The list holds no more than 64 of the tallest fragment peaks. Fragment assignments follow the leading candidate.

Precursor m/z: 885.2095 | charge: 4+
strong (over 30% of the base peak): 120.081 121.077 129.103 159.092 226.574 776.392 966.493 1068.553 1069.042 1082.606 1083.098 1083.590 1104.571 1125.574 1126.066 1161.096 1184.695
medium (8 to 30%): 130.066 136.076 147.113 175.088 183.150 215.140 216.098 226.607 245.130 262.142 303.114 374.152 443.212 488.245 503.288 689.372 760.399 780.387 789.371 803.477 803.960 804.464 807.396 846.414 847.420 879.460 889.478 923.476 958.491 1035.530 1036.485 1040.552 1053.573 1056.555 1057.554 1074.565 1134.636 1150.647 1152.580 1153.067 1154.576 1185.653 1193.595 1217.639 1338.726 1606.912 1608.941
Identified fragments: 147.113: y1 +K, 262.142: y2 +D, 689.372: y6, 760.399: y7 +A, 879.460: y16++, 966.493: y18++ +SS, 1068.553: y20++ +GF, 1125.574: y21++ +N, 1161.096: y22++ +A, 503.288: b4, 776.392: b7 +GDT, 889.478: b8 +L, 1104.571: b10 +SQ, 1217.639: b11 +I, 847.420: b16++, 129.103: y1-H2O, 1152.580: y22-NH3++, 958.491: b9-H2O, 120.081: imm(F), 159.092: imm(W), 1126.066: y21++ isotope
Best hit: KINFGDTLSQIANGFSSGSWDKPTLLAWGIADK [90%]
Modified residues: none | Elemental formula: C161H245N41O49 | Calculated monoisotopic mass: 3536.7940 Da | Precursor mass error: +4.2 ppm | Cleavages seen: 14 of 32 | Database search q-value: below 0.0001 | Precursor neutral mass: 3536.809 Da | Order not shown by the fragments: K1-F4, G5-T7, S9-Q10, G14-F15, G18-L26, W28-A31

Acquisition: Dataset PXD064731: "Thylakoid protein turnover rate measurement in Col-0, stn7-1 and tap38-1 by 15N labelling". The specimen is from Arabidopsis thaliana. The sample: strain: Col-0; genotype: wild type; treatment: 15N metabolic labelling. Cleaved with trypsin. Acquired on Orbitrap Exploris 240 with HCD.